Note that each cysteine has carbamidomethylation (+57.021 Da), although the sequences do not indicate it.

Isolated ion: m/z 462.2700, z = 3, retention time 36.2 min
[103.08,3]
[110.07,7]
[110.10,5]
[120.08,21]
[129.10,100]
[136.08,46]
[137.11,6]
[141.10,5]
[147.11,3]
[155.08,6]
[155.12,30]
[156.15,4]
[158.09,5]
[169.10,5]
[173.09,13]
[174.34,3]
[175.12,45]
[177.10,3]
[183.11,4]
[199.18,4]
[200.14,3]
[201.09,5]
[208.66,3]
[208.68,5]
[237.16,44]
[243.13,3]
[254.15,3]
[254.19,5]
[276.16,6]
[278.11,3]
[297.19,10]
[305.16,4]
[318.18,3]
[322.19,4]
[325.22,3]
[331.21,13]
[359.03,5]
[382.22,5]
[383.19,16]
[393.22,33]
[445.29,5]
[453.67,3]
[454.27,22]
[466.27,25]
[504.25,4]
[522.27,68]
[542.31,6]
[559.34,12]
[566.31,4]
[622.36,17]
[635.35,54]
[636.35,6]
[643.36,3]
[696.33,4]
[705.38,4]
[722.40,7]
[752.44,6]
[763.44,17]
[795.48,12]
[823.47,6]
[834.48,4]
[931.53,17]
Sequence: (+26.02)-VKAEPAKIEAFR, 0.90
Mods: an acetaldehyde adduct on the N-terminus
Calculated mass: 1383.7874 Da
Explained intensity: 57%
Cleavages seen: 10 of 11
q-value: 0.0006
Protein match: Phosphoglycerate kinase 1 (PGK1, P00558)
Position in protein: 140-151
Fragment annotation: 120.08 immonium F | 141.10 PA-CO internal | 158.09 y1-NH3 | 169.10 PA internal | 173.09 AE-CO internal | 175.12 y1 | 200.14 KA internal | 201.09 AE internal | 237.16 b2-NH3 | 243.13 IE internal | 254.19 b2 | 276.16 b5^2+ | 297.19 PAK internal | 305.16 y2-NH3 | 318.18 y5^2+ | 322.19 y2 | 325.22 b3 | 382.22 y6^2+ | 393.22 y3 | 454.27 b4 | 466.27 y8^2+ | 504.25 y4-H2O | 522.27 y4 | 566.31 y10^2+ | 622.36 b6 | 635.35 y5 | 763.44 y6 | 834.48 y7 | 931.53 y8

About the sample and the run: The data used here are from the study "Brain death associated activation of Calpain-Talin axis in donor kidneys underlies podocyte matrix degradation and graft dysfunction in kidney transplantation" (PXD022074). Species sampled: Homo sapiens. Conditions of this sample: run type: fraction series; material: kidney cortex biopsy, pooled; fraction: gel slice 15. The proteins were cleaved with trypsin. What were the spectra measured on? Q Exactive HF.